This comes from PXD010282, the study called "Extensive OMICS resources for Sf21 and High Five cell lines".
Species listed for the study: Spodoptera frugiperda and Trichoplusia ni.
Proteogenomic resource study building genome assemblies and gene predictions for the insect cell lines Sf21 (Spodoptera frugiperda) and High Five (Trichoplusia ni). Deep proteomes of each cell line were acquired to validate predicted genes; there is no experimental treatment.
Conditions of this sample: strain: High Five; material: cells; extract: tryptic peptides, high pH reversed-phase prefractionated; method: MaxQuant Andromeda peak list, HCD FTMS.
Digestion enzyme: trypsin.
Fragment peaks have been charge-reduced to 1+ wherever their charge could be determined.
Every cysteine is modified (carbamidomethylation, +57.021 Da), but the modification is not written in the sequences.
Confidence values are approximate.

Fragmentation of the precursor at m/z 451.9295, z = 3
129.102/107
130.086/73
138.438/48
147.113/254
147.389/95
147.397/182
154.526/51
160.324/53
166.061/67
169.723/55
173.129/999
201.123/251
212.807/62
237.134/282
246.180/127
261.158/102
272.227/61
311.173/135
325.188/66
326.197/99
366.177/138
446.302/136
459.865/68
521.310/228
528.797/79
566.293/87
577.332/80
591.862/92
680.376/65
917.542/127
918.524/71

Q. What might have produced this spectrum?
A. SLVHEITQTVVK
Estimated probability: 99%
Also possible: none

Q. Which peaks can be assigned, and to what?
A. y1 = 147.113, y2 = 246.180, y3 2+ = 173.129, y4 = 446.302, y10 2+ = 577.332, b2 = 201.123, b5 = 566.293, y1-H2O = 129.102, y1-NH3 = 130.086, internal VH = 237.134, internal VHE = 366.177